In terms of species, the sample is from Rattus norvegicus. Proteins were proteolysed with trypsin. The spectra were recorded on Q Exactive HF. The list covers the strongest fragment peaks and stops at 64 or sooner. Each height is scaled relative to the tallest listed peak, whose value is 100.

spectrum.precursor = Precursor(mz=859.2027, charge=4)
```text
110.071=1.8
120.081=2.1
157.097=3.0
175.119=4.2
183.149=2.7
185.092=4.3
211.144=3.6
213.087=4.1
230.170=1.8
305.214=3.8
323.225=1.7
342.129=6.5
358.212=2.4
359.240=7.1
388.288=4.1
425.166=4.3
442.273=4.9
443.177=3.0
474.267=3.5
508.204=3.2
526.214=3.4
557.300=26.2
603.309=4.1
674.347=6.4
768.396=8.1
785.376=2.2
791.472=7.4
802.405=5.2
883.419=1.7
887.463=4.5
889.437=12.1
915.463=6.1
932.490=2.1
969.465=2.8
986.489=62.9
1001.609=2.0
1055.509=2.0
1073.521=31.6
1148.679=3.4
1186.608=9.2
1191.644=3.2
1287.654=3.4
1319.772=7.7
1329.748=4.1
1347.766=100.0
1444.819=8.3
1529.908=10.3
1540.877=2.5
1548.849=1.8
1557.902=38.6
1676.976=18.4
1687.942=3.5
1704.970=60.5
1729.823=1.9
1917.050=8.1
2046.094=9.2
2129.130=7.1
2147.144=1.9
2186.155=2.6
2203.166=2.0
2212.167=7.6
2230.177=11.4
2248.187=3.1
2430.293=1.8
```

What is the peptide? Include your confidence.
[TMTpro]-HDPNFK[TMTpro]PLFPDETTLSPSQAEDLAR (high)

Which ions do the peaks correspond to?
| m/z | ion |
|---|---|
| 175.119 | y1 +R |
| 359.240 | y3 +LA |
| 474.267 | y4 +D |
| 603.309 | y5 +E |
| 674.347 | y6 +A |
| 802.405 | y7 +Q |
| 889.437 | y8 +S |
| 986.489 | y9 +P |
| 1073.521 | y10 +S |
| 1186.608 | y11 +L |
| 1287.654 | y12 +T |
| 1729.823 | y16 |
| 442.273 | b1 +[TMTpro]-H |
| 557.300 | b2 +D |
| 768.396 | b4 +PN |
| 915.463 | b5 +F |
| 1347.766 | b6 +K[TMTpro] |
| 1444.819 | b7 +P |
| 1557.902 | b8 +L |
| 1704.970 | b9 +F |
| 1917.050 | b11 +PD |
| 2046.094 | b12 +E |
| 2147.144 | b13 +T |
| 2248.187 | b14 +T |
| 785.376 | y7-NH3 |
| 969.465 | y9-NH3 |
| 1055.509 | y10-H2O |
| 1329.748 | b6-H2O |
| 1540.877 | b8-NH3 |
| 1687.942 | b9-NH3 |
| 2129.130 | b13-H2O |
| 2230.177 | b14-H2O |
| 2430.293 | b16-H2O |
| 887.463 | a5 |
| 1319.772 | a6 |
| 1529.908 | a8 |
| 1676.976 | a9 |
| 157.097 | int. SP-CO |
| 183.149 | int. PL-CO |
| 185.092 | int. SP |
| 211.144 | int. PL |
| 213.087 | int. DP |
| 342.129 | int. PDE |
| 358.212 | int. PLF |
| 443.177 | int. PDET |
| 791.472 | int. PNFK[TMTpro] |
| 1001.609 | int. PNFK[TMTpro]PL |
| 110.071 | immonium H |
| 120.081 | immonium F |
| 305.214 | tag ion |

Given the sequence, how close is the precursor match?
Expected m/z 859.2025; deviation +0.2 ppm.

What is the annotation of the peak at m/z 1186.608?
The identity of the m/z 1186.608 peak is y11: the last 11 residues (LSPSQAEDLAR), charge 1+.

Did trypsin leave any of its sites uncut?
Missed sites: 0.

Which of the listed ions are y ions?
y1, y3, y4, y5, y6, y7, y8, y9, y10, y11, y12 and y16.